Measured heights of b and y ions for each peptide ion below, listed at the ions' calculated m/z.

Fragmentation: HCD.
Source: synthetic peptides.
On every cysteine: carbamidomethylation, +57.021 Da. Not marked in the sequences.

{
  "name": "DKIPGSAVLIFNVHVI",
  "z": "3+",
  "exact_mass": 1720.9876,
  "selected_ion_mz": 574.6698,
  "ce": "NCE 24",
  "data": [[132.102,3.0,"y1"],[231.170,3.0,"y2"],[244.129,5.0,"b2"],[335.182,9.0,"b7++"],[357.213,8.0,"b3"],[364.708,9.0,"y6++"],[368.229,15.0,"y3"],[384.716,30.0,"b8++"],[421.250,16.0,"y7++"],[441.258,39.0,"b9++"],[467.298,8.0,"y4"],[477.792,10.0,"y8++"],[497.800,19.0,"b10++"],[527.326,2.0,"y9++"],[571.334,4.0,"b11++"],[581.341,28.0,"y5"],[598.320,9.0,"b6"],[669.357,53.0,"b7"],[683.398,6.0,"y13++"],[728.409,100.0,"y6"],[746.420,1.0,"b14++"],[768.425,78.0,"b8"],[795.954,3.0,"b15++"],[841.493,58.0,"y7"],[881.509,58.0,"b9"],[954.577,26.0,"y8"],[994.593,9.0,"b10"],[1053.646,1.0,"y9"]]
}

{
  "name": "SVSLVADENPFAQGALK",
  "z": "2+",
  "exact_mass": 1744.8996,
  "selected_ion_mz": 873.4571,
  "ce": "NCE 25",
  "data": [[147.113,8.0,"y1"],[187.108,17.0,"b2"],[260.197,10.0,"y2"],[274.140,27.0,"b3"],[331.234,4.0,"y3"],[387.224,45.0,"b4"],[388.255,26.0,"y4"],[486.292,25.0,"b5"],[516.314,16.0,"y5"],[557.329,6.0,"b6"],[587.351,13.0,"y6"],[630.815,2.0,"y12++"],[672.356,4.0,"b7"],[680.349,6.0,"y13++"],[734.420,4.0,"y7"],[736.891,5.0,"y14++"],[780.407,5.0,"y15++"],[801.399,4.0,"b8"],[831.472,56.0,"y8"],[915.442,5.0,"b9"],[945.515,28.0,"y9"],[1074.558,18.0,"y10"],[1189.585,45.0,"y11"],[1230.600,1.0,"b12"],[1260.622,100.0,"y12"],[1358.659,1.0,"b13"],[1359.690,29.0,"y13"],[1472.774,2.0,"y14"],[1559.806,5.0,"y15"]]
}

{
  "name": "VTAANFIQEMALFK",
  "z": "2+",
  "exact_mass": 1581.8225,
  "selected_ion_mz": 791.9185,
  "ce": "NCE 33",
  "data": [[147.113,22.0,"y1"],[201.123,43.9,"b2"],[272.160,18.7,"b3"],[294.181,47.2,"y2"],[343.198,17.6,"b4"],[407.265,28.6,"y3"],[457.241,11.0,"b5"],[478.302,34.1,"y4"],[490.268,1.1,"y8++"],[604.309,14.3,"b6"],[609.343,31.9,"y5"],[717.393,1.1,"b7"],[738.385,40.6,"y6"],[866.444,94.5,"y7"],[974.494,1.1,"b9"],[979.528,100.0,"y8"],[1126.597,52.7,"y9"],[1240.639,52.7,"y10"],[1311.677,27.5,"y11"],[1382.714,24.2,"y12"],[1483.761,3.3,"y13"]]
}

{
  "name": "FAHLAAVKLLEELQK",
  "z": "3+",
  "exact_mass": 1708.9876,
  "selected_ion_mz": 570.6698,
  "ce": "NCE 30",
  "data": [[147.113,32.9,"y1"],[219.113,12.3,"b2"],[275.171,16.4,"y2"],[356.172,64.4,"b3"],[380.216,2.7,"y6++"],[388.255,20.6,"y3"],[419.750,5.5,"b8++"],[436.758,5.5,"y7++"],[469.256,20.6,"b4"],[476.292,27.4,"b9++"],[500.806,19.2,"y8++"],[517.298,21.9,"y4"],[532.834,9.6,"b10++"],[540.293,20.6,"b5"],[585.858,9.6,"y10++"],[597.356,6.8,"b11++"],[611.330,57.5,"b6"],[621.377,48.0,"y11++"],[646.341,65.8,"y5"],[661.877,15.1,"b12++"],[677.919,65.8,"y12++"],[710.398,71.2,"b7"],[718.419,13.7,"b13++"],[746.448,52.0,"y13++"],[759.425,100.0,"y6"],[781.967,9.6,"y14++"],[838.493,8.2,"b8"],[872.509,75.3,"y7"],[951.577,2.7,"b9"],[1000.604,16.4,"y8"],[1099.672,1.4,"y9"],[1241.746,8.2,"y11"]]
}

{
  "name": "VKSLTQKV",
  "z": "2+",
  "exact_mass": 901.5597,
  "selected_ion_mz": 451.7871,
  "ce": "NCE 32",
  "data": [[118.086,8.0,"y1"],[228.171,24.0,"b2"],[246.181,40.0,"y2"],[315.203,6.0,"b3"],[374.240,10.0,"y3"],[393.248,9.0,"b7++"],[402.253,43.0,"y7++"],[428.287,2.0,"b4"],[475.287,21.0,"y4"],[529.334,3.0,"b5"],[588.372,11.0,"y5"],[657.393,17.0,"b6"],[675.404,100.0,"y6"],[785.488,5.0,"b7"],[803.499,22.0,"y7"]]
}

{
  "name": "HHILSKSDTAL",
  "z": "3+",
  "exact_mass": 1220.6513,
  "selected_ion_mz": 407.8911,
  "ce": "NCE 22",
  "data": [[132.102,72.0,"y1"],[203.139,10.0,"y2"],[251.150,5.0,"b4++"],[275.125,15.0,"b2"],[294.666,1.0,"b5++"],[388.209,17.0,"b3"],[402.230,2.0,"b7++"],[459.743,16.0,"b8++"],[510.267,33.0,"b9++"],[545.786,100.0,"b10++"],[588.325,7.0,"b5"],[716.420,4.0,"b6"],[721.373,13.0,"y7"],[834.457,2.0,"y8"],[918.479,3.0,"b8"]]
}

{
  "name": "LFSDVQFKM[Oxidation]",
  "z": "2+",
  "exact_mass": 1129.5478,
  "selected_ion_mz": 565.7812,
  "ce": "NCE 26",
  "data": [[166.053,10.0,"y1"],[261.160,34.0,"b2"],[294.148,10.0,"y2"],[348.192,5.0,"b3"],[435.705,3.0,"y7++"],[441.217,12.0,"y3"],[463.219,4.0,"b4"],[509.239,9.0,"y8++"],[562.287,4.0,"b5"],[569.275,12.0,"y4"],[668.344,10.0,"y5"],[690.346,3.0,"b6"],[783.371,12.0,"y6"],[837.414,3.0,"b7"],[870.403,100.0,"y7"],[965.509,2.0,"b8"],[1017.471,16.0,"y8"]]
}

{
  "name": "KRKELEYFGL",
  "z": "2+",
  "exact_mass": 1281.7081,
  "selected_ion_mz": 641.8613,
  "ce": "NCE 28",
  "data": [[132.102,4.0,"y1"],[189.123,11.0,"y2"],[285.203,1.0,"b2"],[336.192,13.0,"y3"],[392.737,3.0,"b6++"],[413.298,1.0,"b3"],[474.269,23.0,"b7++"],[499.255,3.0,"y4"],[542.341,4.0,"b4"],[547.803,100.0,"b8++"],[576.314,46.0,"b9++"],[655.425,6.0,"b5"],[784.468,22.0,"b6"],[947.531,27.0,"b7"],[998.519,2.0,"y8"],[1094.599,11.0,"b8"],[1151.621,3.0,"b9"]]
}

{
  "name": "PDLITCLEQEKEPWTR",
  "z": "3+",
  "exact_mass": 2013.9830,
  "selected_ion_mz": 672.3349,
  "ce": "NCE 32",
  "data": [[175.119,11.0,"y1"],[213.087,95.0,"b2"],[276.167,5.0,"y2"],[326.171,70.0,"b3"],[408.722,2.0,"y6++"],[439.255,10.0,"b4"],[462.246,4.0,"y3"],[537.272,3.0,"y8++"],[540.303,3.0,"b5"],[559.299,82.0,"y4"],[601.794,7.0,"y9++"],[658.336,12.0,"y10++"],[688.341,29.0,"y5"],[700.333,5.0,"b6"],[738.351,30.0,"y11++"],[788.875,100.0,"y12++"],[813.417,3.0,"b7"],[816.436,26.0,"y6"],[845.417,43.0,"y13++"],[901.959,33.0,"y14++"],[942.460,3.0,"b8"],[945.479,20.0,"y7"],[959.472,36.0,"y15++"],[1073.537,19.0,"y8"],[1202.580,22.0,"y9"],[1315.664,10.0,"y10"],[1475.695,5.0,"y11"],[1576.742,6.0,"y12"]]
}

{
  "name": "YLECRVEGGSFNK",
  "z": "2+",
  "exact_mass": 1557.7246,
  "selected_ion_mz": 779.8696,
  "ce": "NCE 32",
  "data": [[147.113,75.4,"y1"],[261.156,100.0,"y2"],[277.155,42.1,"b2"],[408.224,28.1,"y3"],[495.256,10.5,"y4"],[552.278,7.0,"y5"],[577.275,47.4,"y10++"],[609.299,54.4,"y6"],[641.796,36.8,"y11++"],[698.338,33.3,"y12++"],[722.329,26.3,"b5"],[738.342,19.3,"y7"],[821.397,19.3,"b6"],[837.410,7.0,"y8"],[950.440,82.5,"b7"],[1007.461,36.8,"b8"],[1064.483,28.1,"b9"],[1151.515,66.7,"b10"],[1153.542,19.3,"y10"],[1282.584,38.6,"y11"],[1298.583,75.4,"b11"],[1412.626,36.8,"b12"]]
}

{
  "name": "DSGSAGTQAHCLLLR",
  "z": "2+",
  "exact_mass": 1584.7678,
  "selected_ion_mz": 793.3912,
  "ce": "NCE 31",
  "data": [[175.119,33.0,"y1"],[203.066,12.0,"b2"],[260.088,4.0,"b3"],[288.203,23.0,"y2"],[347.120,20.0,"b4"],[401.287,24.0,"y3"],[418.157,15.0,"b5"],[475.178,9.0,"b6"],[505.782,7.0,"y8++"],[514.371,20.0,"y4"],[556.306,23.0,"y9++"],[576.226,4.0,"b7"],[584.816,47.0,"y10++"],[620.335,51.0,"y11++"],[663.851,40.0,"y12++"],[674.402,62.0,"y5"],[692.362,48.0,"y13++"],[735.878,54.0,"y14++"],[811.461,100.0,"y6"],[882.498,87.0,"y7"],[912.381,17.0,"b10"],[1010.556,73.0,"y8"],[1072.411,10.0,"b11"],[1111.604,28.0,"y9"],[1168.625,91.0,"y10"],[1185.495,9.0,"b12"],[1239.663,32.0,"y11"],[1298.579,12.0,"b13"],[1326.695,5.0,"y12"],[1383.716,5.0,"y13"],[1411.663,5.0,"b14"]]
}

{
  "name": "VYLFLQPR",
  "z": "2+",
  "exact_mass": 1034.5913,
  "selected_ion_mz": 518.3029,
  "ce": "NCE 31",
  "data": [[175.119,3.0,"y1"],[263.139,49.0,"b2"],[272.172,13.0,"y2"],[330.695,1.0,"y5++"],[376.223,8.0,"b3"],[387.237,1.0,"y6++"],[400.230,11.0,"y3"],[513.314,34.0,"y4"],[660.383,68.0,"y5"],[773.467,100.0,"y6"],[936.530,15.0,"y7"]]
}